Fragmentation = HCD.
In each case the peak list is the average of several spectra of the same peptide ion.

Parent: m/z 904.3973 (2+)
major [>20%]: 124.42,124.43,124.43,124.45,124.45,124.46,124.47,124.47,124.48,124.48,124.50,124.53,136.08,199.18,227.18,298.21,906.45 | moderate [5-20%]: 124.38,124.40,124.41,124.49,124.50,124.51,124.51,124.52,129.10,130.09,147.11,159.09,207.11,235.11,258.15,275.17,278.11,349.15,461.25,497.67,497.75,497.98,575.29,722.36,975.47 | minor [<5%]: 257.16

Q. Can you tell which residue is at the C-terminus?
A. The residue is lysine (K).

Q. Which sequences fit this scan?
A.
1) LLAYNC[Carbamidomethyl]S[Phospho]PSFNWQK, firm

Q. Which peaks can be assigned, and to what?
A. 129.10 (y1-H2O); 130.09 (y1-NH3); 136.08 (immonium Y); 147.11 (y1); 159.09 (immonium W); 199.18 (a2); 227.18 (b2); 257.16 (y2-H2O); 258.15 (y2-NH3); 275.17 (y2); 298.21 (b3); 349.15 (AYN internal); 461.25 (y3); 575.29 (y4); 722.36 (y5); 906.45 (y7); 975.47 (y8-H3PO4)

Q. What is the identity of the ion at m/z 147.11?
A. Assignment for m/z 147.11: y1, i.e. the last residue (K), charge 1+.